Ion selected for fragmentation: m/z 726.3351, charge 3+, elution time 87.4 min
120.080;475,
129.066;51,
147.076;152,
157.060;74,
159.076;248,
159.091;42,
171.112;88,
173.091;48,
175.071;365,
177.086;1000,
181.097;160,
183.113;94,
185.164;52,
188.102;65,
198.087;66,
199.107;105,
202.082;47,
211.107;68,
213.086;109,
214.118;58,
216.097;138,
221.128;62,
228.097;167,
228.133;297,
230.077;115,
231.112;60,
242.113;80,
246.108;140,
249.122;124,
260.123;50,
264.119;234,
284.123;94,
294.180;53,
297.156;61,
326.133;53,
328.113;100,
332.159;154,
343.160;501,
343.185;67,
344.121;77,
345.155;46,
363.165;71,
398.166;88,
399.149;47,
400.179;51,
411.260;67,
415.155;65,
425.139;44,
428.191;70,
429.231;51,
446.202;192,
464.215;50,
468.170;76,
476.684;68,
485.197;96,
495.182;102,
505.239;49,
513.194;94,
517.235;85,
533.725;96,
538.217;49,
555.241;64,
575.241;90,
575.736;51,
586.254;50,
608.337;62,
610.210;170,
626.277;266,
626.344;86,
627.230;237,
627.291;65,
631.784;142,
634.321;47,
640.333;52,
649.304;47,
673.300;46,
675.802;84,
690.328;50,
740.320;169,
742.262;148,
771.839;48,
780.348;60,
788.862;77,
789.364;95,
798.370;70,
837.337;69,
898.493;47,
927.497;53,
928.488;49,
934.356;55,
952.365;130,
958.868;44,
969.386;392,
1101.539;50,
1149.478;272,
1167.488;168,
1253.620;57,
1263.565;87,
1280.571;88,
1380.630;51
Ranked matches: {"INDPDANNDPTLVNTFTASSA": "very high"}
Modifications: none
Error: -3.9 ppm
Share of listed intensity explained: 65%
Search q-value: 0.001
Source protein: Uncharacterized protein (NVIE_016740, A0A060HS03)
Protein positions: 212-232
Protein's organism: Nitrososphaera viennensis
Measured neutral mass: 2175.983 Da
Specificity: one end was not made by the enzyme
Order taken from the database: I1-N2, P4-D5, N8-D9, P10-T11, V13-A18, S20-A21
Fragment ions:
177.09: y2
264.12: y3
228.13: b2
343.16: b3
555.24: b5
626.28: b6
740.32: b7
969.39: b9
1167.49: b11
1280.57: b12
159.08: y2-H2O
246.11: y3-H2O
780.35: y8-H2O
211.11: b2-NH3
326.13: b3-NH3
538.22: b5-NH3
837.34: b8-NH3
952.37: b9-NH3
1149.48: b11-H2O
147.08: int. SS-CO
157.06: int. SS-H2O
171.11: int. PT-CO
173.09: int. TA
175.07: int. SS
181.10: int. PT-H2O
188.10: int. NT-CO
198.09: int. NT-H2O
199.11: int. PT
202.08: int. ND-CO
213.09: int. DP
214.12: int. VN
216.10: int. NT
221.13: int. TF-CO
230.08: int. ND
231.11: int. TF-H2O
242.11: int. TAS-H2O
249.12: int. TF
260.12: int. TAS
284.12: int. PDA
328.11: int. DPD
344.12: int. NND
345.16: int. NTF-H2O
363.17: int. NTF
398.17: int. PDAN
399.15: int. DPDA
411.26: int. PTLV
415.16: int. DANN
464.22: int. NTFT
120.08: Imm-F

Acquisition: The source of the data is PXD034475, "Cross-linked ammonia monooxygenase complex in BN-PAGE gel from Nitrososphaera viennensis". Species: Nitrososphaera viennensis EN76. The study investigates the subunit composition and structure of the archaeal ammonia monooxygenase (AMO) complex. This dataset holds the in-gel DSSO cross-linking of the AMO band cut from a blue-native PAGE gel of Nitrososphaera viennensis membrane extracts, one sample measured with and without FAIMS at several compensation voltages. Membranes from ultracentrifugation, DDM extraction, BN-PAGE; AMO band cut and cross-linked in-gel with DSSO, trypsin digestion; nano-LC (UltiMate 3000 RSLC) on Q Exactive HF-X, with or without FAIMS at CV -40/-55/-70 V. Recorded for this sample: strain: EN76; material: membrane protein complex (ammonia monooxygenase band); treatment: DSSO cross-linking; medium: freshwater medium with ammonium chloride and pyruvate, continuous culture; extract: DDM membrane extract, BN-PAGE band 7. Enzyme used for proteolysis: trypsin. Peptides were fragmented with HCD.